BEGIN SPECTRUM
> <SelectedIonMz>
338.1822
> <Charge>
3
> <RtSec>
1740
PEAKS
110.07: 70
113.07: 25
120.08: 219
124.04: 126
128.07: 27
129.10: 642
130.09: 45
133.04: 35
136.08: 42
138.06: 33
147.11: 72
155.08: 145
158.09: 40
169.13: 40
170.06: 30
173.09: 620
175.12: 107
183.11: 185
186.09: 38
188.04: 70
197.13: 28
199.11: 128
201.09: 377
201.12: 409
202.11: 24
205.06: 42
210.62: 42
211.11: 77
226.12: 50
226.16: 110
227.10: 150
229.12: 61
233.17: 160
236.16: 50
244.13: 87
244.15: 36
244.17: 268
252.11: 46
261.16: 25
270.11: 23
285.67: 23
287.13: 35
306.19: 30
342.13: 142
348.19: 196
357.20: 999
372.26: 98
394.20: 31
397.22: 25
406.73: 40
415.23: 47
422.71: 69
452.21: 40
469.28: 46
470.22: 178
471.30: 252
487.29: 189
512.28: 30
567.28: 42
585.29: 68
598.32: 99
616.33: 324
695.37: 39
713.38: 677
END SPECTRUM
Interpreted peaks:
* 147.11 = y1
* 244.17 = y2
* 372.26 = y3
* 487.29 = y4
* 244.15 = y4(2+)
* 616.33 = y5
* 713.38 = y6
* 357.20 = y6(2+)
* 406.73 = y7(2+)
* 201.09 = b2
* 129.10 = y1-H2O
* 130.09 = y1-NH3
* 226.16 = y2-H2O
* 469.28 = y4-H2O
* 598.32 = y5-H2O
* 695.37 = y6-H2O
* 348.19 = y6-H2O(2+)
* 173.09 = a2
* 169.13 = internal-VP-CO
* 197.13 = internal-VP
* 199.11 = internal-PE-CO
* 201.12 = internal-EV-CO
* 211.11 = internal-EV-H2O
* 227.10 = internal-PE
* 229.12 = internal-EV
* 244.13 = internal-DK
* 342.13 = internal-PED
* 470.22 = internal-PEDK
* 567.28 = internal-PEDKP
Top hit: AEVPEDKPK
ID confidence: 0.99
Mods: none
Elemental formula: C44H73N11O16
Theoretical neutral mass: 1011.5237 Da
Matched intensity: 73%
Backbone bonds with an ion: 7 of 8
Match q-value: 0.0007
From protein: Heat shock 70 kDa protein 4L (HSPA4L, O95757)
Organism: Homo sapiens
Precursor neutral mass: 1011.525 Da

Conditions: Species sampled: Homo sapiens. The sample: strain: HEK293; material: immunoprecipitated MAVS protein gel band; genotype: MAVS overexpression (plasmid transfection); time: 24 h after transfection; extract: MAVS immunoprecipitation, in-gel trypsin digest. Enzyme used for proteolysis: trypsin. Fragmentation: HCD; instrument: Orbitrap Exploris 480.